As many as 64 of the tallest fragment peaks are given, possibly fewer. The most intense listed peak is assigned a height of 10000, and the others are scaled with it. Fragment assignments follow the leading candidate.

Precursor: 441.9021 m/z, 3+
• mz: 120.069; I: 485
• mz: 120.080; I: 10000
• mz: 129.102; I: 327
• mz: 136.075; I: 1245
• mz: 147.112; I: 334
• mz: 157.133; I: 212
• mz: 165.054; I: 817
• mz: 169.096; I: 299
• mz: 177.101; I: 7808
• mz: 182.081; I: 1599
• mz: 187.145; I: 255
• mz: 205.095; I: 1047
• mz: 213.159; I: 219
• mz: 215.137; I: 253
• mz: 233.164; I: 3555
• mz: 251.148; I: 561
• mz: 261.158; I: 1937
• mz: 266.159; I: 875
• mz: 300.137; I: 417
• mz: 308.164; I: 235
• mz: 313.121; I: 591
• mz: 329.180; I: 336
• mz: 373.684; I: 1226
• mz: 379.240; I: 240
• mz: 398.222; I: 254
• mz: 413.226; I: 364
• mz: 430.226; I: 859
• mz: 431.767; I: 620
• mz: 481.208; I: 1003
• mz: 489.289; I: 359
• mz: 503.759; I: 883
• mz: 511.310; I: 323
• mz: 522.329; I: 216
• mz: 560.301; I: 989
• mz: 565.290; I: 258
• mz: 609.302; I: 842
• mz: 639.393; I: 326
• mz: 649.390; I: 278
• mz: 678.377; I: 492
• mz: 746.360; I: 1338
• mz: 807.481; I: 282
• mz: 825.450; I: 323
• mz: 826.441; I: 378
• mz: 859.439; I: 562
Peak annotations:
182.081 → y1
313.121 → y2
481.208 → y4
609.302 → y5
746.360 → y6
373.684 → y6++
859.439 → y7
430.226 → y7++
503.759 → y8++
560.301 → y9++
205.095 → b2
177.101 → a2
169.096 → PA internal
233.164 → FL-CO internal
251.148 → IH internal
261.158 → FL internal
266.159 → HK internal
300.137 → PAM internal
379.240 → IHK internal
120.080 → imm(F)
136.075 → imm(Y)
Putative peptide: GFLFIHKPAMY [99%]
Modifications: none | Precursor error: -0.1 ppm | Taxon: Caenorhabditis elegans | Residues whose order the peaks leave open: G1-F2, P8-A9

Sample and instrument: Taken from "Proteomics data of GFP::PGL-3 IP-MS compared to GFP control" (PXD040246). Sample organism: Caenorhabditis elegans. Conditions of this sample: material: embryos; treatment: heat stress (26 °C); extract: GFP-Trap immunoprecipitation. Digestion enzyme: trypsin. Spectra were acquired by HCD fragmentation; the instrument was Orbitrap Exploris 480.